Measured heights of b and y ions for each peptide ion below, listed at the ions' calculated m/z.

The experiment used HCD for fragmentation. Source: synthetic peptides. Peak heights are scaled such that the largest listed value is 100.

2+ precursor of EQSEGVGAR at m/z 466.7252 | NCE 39
[675.34, 100] y7
[588.31, 29] y6
[459.27, 100] y5
[402.25, 20] y4
[303.18, 65] y3
[258.11, 6] b2
[246.16, 6] y2
[175.12, 52] y1

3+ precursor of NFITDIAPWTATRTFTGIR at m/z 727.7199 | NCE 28
[960.52, 58] y17 2+
[903.98, 100] y16 2+
[853.45, 23] y15 2+
[795.94, 23] y14 2+
[775.40, 1] b7
[739.40, 25] y13 2+
[703.88, 18] y12 2+
[591.28, 2] b5
[476.25, 2] b4
[375.20, 18] b3
[262.12, 24] b2
[175.12, 1] y1

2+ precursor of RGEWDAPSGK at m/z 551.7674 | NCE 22
[956.42, 14] b9
[946.43, 2] y9
[899.40, 9] b8
[760.36, 6] y7
[715.32, 35] b6
[644.28, 100] b5
[459.26, 93] y5
[406.69, 2] b7 2+
[388.22, 28] y4
[343.17, 6] b3
[291.17, 4] y3
[204.13, 11] y2
[147.11, 9] y1

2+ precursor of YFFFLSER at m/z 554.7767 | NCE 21
[945.48, 5] y7
[798.41, 100] y6
[651.35, 31] y5
[504.28, 16] y4
[458.21, 15] b3
[399.71, 5] y6 2+
[391.19, 13] y3
[311.14, 54] b2

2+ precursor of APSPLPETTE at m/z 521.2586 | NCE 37
[793.41, 4] b8
[692.36, 10] b7
[576.25, 19] y5
[563.32, 7] b6
[466.27, 40] b5
[353.18, 17] b4
[350.16, 5] y3
[256.13, 17] b3
[249.11, 52] y2
[169.10, 27] b2
[148.06, 100] y1

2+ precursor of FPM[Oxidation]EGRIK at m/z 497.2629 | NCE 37
[846.45, 9] y7
[749.40, 43] y6
[734.33, 1] b6
[602.36, 55] y5
[473.32, 27] y4
[423.73, 100] y7 2+
[416.30, 1] y3
[375.20, 10] y6 2+
[367.67, 1] b6 2+
[301.68, 1] y5 2+
[260.20, 2] y2
[245.13, 7] b2
[147.11, 7] y1

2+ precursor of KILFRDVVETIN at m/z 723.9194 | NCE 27
[1318.74, 3] y11
[1314.78, 3] b11
[1205.65, 12] y10
[1201.69, 15] b10
[1100.65, 20] b9
[1092.57, 4] y9
[971.60, 19] b8
[945.50, 2] y8
[872.54, 7] b7
[773.47, 5] b6
[657.89, 67] b11 2+
[603.33, 5] y10 2+
[601.35, 100] b10 2+
[550.83, 22] b9 2+
[486.31, 6] b8 2+
[476.24, 3] y4
[436.77, 2] b7 2+
[355.27, 3] b3
[347.19, 5] y3
[246.14, 8] y2
[242.19, 6] b2
[133.06, 7] y1